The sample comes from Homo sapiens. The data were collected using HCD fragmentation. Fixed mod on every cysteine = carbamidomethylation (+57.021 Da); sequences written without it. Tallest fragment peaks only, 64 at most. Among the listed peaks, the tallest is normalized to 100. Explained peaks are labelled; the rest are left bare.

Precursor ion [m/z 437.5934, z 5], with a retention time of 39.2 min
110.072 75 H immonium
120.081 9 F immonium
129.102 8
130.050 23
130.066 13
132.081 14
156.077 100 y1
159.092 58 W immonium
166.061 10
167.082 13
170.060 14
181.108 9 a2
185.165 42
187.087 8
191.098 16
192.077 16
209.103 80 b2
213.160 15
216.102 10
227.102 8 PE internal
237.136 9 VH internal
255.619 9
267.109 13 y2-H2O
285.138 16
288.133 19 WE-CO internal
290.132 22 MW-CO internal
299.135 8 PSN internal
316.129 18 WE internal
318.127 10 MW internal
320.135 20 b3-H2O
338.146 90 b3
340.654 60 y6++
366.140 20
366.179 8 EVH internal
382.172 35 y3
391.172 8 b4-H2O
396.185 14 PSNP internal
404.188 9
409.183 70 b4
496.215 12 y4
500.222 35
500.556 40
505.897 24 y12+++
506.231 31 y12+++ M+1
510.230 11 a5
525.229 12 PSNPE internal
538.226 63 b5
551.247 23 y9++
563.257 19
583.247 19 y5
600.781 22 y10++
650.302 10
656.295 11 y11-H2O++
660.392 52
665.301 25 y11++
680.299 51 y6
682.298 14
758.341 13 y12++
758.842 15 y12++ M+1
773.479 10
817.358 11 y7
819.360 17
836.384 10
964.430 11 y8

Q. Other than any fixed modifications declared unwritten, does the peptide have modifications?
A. No, none to report.

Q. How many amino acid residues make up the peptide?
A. It has 18 residues.

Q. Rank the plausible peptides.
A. AHEAEMWEVHFHPSNPEH - 99%

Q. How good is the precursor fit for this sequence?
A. Error in ppm: +1.2 (calculated m/z 437.5929).